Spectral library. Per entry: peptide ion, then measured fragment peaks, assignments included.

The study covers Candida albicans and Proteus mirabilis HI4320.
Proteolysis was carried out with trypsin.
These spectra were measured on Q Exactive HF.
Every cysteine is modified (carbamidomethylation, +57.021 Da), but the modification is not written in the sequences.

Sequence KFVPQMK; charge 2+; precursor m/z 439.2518
120.0809/0.372 [Imm-F]  129.1022/1.000 [y1-H2O]
130.0866/0.188 [y1-NH3]  136.0757/0.158
141.0653/0.053  147.1126/0.235 [y1]
150.0550/0.065  157.1082/0.063
158.0922/0.152  175.1186/0.491
178.0491/0.048  183.1490/0.089
186.0896/0.078  198.1237/0.110
199.1441/0.048  199.1808/0.052
215.1385/0.083  219.1484/0.049
226.1183/0.718  231.1137/0.103
231.1493/0.151  243.1364/0.065
258.1581/0.065 [b2-H2O]  259.1434/0.095 [b2-NH3]
260.1431/0.057 [y2-H2O]  267.1140/0.070
269.1239/0.064  272.1727/0.057
276.1698/0.054 [b2]  278.1529/0.316 [y2]
287.1336/0.054  288.2025/0.049
302.0845/0.081  304.1602/0.069
319.1121/0.118  347.1051/0.049
357.1586/0.214 [int PQM]  357.2256/0.109 [b3-H2O]
358.2130/0.082 [b3-NH3]  360.1970/0.070
375.0964/0.051  375.2371/0.086 [b3]
388.1980/0.068 [y3-H2O]  389.1837/0.123 [y3-NH3]
406.2106/0.087 [y3]  417.2438/0.123
459.2667/0.154  468.2257/0.058
473.2476/0.051  474.2470/0.092
485.2570/0.048  490.2747/0.103
500.2612/0.116  503.2638/0.786 [y4]
513.3088/0.049  518.2714/0.157
530.3271/0.168  602.3313/0.118 [y5]
603.3132/0.143  628.3705/0.061
655.3295/0.055  659.3741/0.116
749.4020/0.057 [y6]  805.3647/0.056
Certainty: 99%

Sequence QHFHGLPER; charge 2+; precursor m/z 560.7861
120.0810/0.231 [Imm-F]  129.1025/0.545
130.0865/0.230  141.1023/0.204
147.1130/0.480  158.0931/0.090 [y1-NH3]
166.0613/0.079  175.1190/0.625 [y1]
176.0821/0.107  195.0876/0.108 [int HG]
199.1077/0.064 [int PE-CO]  200.1395/0.082
201.1227/0.063  218.1502/0.207
220.1195/0.622  221.1031/0.429
221.1282/0.691  227.1027/0.175 [int PE]
229.1183/0.106  244.1290/0.086
248.1142/0.489 [b2-H2O]  249.0978/1.000 [b2-NH3]
249.1230/0.113  257.1387/0.167 [int HF-CO]
262.1400/0.480  266.1243/0.178 [b2]
272.1748/0.210  284.1703/0.100
285.1350/0.261 [int HF]  290.1605/0.110
300.1689/0.089  308.1720/0.118 [int HGL]
328.1493/0.092  331.2322/0.076
332.1613/0.067  332.2361/0.132
341.1822/0.097  342.1552/0.159 [int FHG]
342.2016/0.081  343.2055/0.118
347.2272/0.079  354.6935/0.092 [y6 2+]
384.1879/0.335 [y3-NH3]  395.1821/0.092 [b3-H2O]
396.1627/0.127 [b3-NH3]  401.2152/0.287 [y3]
404.1841/0.065  413.1927/0.147 [b3]
427.2250/0.063  435.2350/0.071
447.2637/0.068  448.2182/0.171
505.2311/0.099  514.2991/0.097 [y4]
555.3069/0.079  571.3199/0.761 [y5]
573.3253/0.349  590.2498/0.096 [b5-NH3]
691.3540/0.065 [y6-NH3]  708.3799/0.682 [y6]
735.3547/0.060  772.4540/0.070
855.4470/0.610 [y7]  873.4999/0.130
Certainty: 99%